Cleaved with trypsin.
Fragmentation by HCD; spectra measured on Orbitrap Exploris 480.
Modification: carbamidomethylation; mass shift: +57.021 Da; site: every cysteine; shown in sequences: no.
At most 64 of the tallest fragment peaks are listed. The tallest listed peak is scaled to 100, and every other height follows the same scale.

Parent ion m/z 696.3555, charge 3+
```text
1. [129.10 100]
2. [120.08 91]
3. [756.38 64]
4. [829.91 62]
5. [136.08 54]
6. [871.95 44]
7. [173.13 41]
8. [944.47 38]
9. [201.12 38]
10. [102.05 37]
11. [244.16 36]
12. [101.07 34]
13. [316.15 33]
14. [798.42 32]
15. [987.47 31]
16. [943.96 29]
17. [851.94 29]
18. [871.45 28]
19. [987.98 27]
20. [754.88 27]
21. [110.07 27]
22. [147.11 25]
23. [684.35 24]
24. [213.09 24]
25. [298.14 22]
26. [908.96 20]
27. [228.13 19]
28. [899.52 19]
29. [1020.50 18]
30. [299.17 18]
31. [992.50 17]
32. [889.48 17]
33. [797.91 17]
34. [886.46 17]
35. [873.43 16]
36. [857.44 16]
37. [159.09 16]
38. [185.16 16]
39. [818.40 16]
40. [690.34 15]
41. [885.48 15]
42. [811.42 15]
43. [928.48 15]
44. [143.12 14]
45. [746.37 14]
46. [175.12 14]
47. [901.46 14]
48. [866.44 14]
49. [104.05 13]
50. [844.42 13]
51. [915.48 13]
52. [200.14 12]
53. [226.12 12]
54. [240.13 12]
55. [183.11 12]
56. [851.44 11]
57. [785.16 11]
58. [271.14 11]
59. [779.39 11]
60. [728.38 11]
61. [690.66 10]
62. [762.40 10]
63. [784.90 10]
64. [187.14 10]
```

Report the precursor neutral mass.
2086.045 Da, found by subtracting 1.00728 from the m/z and multiplying the difference by 3.

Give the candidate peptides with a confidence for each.
LSDLFGSFSIFSQREEPK (very strong, 99%)

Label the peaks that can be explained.
147.11 = y1 | 244.16 = y2 | 873.43 = y7 | 1020.50 = y8 | 684.35 = y11²⁺ | 756.38 = y13²⁺ | 829.91 = y14²⁺ | 886.46 = y15²⁺ | 943.96 = y16²⁺ | 987.47 = y17²⁺ | 201.12 = b2 | 316.15 = b3 | 129.10 = y1-H2O | 183.11 = b2-H2O | 298.14 = b3-H2O | 784.90 = b14-NH3²⁺ | 173.13 = a2 | 101.07 = Q immonium | 102.05 = E immonium | 120.08 = F immonium | 944.47 = y16²⁺ M+1

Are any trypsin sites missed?
It contains 1, located after R14.

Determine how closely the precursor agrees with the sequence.
+3.6 ppm, based on a calculated m/z of 696.3530.

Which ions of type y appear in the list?
y1, y2, y7, y8, y11, y13, y14, y15, y16 and y17.